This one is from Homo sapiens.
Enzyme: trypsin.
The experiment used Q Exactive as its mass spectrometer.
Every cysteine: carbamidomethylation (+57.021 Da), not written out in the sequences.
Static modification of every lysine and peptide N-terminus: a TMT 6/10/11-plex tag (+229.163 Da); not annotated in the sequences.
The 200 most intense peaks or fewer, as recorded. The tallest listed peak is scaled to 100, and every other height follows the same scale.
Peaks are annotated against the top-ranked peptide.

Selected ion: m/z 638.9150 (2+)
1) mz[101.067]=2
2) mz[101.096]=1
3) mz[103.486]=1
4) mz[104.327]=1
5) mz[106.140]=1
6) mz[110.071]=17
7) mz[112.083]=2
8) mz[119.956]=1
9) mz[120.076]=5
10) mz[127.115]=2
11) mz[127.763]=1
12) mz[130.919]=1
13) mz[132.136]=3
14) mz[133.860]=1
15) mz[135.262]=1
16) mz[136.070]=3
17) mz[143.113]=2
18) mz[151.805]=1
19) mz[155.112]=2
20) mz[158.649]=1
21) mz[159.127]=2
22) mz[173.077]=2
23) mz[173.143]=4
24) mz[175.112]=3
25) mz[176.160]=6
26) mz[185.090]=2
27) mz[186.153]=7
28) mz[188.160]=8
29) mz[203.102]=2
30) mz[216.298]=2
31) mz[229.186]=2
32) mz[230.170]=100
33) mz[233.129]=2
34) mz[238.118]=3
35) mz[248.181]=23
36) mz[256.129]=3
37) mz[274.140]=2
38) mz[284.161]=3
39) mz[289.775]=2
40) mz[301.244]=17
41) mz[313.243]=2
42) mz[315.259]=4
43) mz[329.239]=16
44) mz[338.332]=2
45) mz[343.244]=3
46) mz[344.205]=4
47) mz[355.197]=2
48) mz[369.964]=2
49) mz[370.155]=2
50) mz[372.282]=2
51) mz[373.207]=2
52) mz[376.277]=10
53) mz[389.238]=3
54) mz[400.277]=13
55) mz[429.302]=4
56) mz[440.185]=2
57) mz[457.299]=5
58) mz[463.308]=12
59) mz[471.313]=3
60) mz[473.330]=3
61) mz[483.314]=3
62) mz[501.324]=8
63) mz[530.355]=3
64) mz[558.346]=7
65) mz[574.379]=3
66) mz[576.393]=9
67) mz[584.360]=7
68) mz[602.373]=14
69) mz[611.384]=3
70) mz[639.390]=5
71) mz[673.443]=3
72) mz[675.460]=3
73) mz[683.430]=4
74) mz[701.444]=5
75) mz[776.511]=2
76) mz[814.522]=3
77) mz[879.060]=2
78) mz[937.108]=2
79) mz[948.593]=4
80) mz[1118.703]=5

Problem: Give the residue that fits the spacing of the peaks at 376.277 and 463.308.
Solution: It works out to 87.031, which fits serine (S) (residue mass 87.032).

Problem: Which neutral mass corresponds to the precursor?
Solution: The expression (m/z − 1.00728) × 2 evaluates to 1275.815 Da.

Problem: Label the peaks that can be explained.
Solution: 376.277 [y1], 463.308 [y2], 576.393 [y3], 675.460 [y4], 776.511 [y5], 948.593 [y7], 329.239 [b1], 400.277 [b2], 501.324 [b3], 602.373 [b4], 701.444 [b5], 814.522 [b6], 483.314 [b3-H2O], 584.360 [b4-H2O], 683.430 [b5-H2O], 301.244 [a1], 372.282 [a2], 473.330 [a3], 574.379 [a4], 673.443 [a5], 256.129 [ATT-H2O internal], 274.140 [ATT internal], 373.207 [ATTV internal], 230.170 [whole tag]

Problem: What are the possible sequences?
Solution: VATTVISK (very high)

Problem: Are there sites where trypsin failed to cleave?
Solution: Zero missed sites.

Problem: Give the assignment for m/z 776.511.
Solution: The identity of the m/z 776.511 peak is y5: the last 5 residues (TVISK), charge 1+.